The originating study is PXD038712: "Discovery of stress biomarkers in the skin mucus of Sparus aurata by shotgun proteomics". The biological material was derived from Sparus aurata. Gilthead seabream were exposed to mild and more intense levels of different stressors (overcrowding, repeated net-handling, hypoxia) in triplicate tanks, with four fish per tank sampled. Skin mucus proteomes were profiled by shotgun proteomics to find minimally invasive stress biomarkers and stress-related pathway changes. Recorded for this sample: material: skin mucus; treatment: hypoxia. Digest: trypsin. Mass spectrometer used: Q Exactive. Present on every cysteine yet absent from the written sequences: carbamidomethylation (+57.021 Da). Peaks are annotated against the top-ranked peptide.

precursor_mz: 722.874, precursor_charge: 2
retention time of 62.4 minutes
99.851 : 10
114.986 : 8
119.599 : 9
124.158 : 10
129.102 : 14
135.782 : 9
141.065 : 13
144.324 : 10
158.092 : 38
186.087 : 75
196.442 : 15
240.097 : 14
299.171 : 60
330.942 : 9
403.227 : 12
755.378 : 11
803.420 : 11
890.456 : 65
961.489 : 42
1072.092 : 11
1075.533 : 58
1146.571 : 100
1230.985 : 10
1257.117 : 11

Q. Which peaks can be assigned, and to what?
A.
403.23,y3
803.42,y7
890.46,y8
961.49,y9
1075.53,y10
1146.57,y11
186.09,b2
299.17,b3
158.09,a2

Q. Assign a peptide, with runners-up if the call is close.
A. NAIANASSLAEVER
Estimated probability: 0.99
Alternative assignments: none

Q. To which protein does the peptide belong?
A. Small nuclear ribonucleoprotein polypeptide A' (SNRPA1, A0A671UBW3), residues 206 to 219.